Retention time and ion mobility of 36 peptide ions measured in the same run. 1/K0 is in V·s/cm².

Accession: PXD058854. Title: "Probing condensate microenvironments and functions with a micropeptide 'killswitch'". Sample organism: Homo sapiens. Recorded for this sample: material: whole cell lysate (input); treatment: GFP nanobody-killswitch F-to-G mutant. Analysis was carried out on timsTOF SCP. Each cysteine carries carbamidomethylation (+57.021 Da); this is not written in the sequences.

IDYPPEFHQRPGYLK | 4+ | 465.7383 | 30.2 min | 0.806
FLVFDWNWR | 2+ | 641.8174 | 58.7 min | 0.931
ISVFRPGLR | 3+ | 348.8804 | 28.4 min | 0.695
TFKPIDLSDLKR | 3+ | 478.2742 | 34.1 min | 0.794
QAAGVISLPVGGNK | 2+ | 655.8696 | 35.0 min | 0.949
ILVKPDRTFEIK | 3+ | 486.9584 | 29.0 min | 0.846
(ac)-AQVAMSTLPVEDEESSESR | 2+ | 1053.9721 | 41.5 min | 1.200
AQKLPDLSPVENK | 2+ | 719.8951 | 26.8 min | 0.996
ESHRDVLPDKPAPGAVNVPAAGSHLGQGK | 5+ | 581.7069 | 26.4 min | 0.924
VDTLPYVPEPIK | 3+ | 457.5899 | 15.5 min | 0.729
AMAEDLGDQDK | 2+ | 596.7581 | 16.4 min | 0.901
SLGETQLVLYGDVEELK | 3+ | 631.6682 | 47.6 min | 0.895
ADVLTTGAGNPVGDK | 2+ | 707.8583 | 24.5 min | 0.992
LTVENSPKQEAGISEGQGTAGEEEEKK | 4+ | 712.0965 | 18.4 min | 0.993
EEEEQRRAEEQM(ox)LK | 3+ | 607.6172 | 15.9 min | 0.846
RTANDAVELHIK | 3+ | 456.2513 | 19.8 min | 0.774
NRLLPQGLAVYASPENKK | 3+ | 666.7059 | 33.7 min | 0.980
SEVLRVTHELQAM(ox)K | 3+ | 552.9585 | 29.8 min | 0.811
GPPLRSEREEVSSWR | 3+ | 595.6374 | 20.8 min | 0.856
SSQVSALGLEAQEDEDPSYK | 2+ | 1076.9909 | 32.2 min | 1.203
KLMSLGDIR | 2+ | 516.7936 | 23.7 min | 0.858
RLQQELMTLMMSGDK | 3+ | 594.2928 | 44.7 min | 0.849
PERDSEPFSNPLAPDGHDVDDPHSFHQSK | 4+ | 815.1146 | 29.1 min | 0.995
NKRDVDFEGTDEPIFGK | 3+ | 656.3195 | 30.4 min | 0.882
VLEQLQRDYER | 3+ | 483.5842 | 24.4 min | 0.765
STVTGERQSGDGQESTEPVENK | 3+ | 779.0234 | 12.6 min | 0.915
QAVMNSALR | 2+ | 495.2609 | 19.0 min | 0.829
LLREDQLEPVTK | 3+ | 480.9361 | 25.2 min | 0.754
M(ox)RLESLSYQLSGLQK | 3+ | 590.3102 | 39.5 min | 0.841
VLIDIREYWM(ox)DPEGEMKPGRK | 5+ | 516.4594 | 41.9 min | 0.778
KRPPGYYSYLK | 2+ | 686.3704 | 19.8 min | 0.976
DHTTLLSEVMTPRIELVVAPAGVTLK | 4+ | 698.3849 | 58.3 min | 0.991
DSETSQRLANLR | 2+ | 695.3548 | 19.4 min | 1.014
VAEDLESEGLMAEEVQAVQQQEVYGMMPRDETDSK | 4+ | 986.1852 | 50.9 min | 1.115
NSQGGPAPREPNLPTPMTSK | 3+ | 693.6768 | 27.5 min | 0.872
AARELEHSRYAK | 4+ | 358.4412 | 10.9 min | 0.696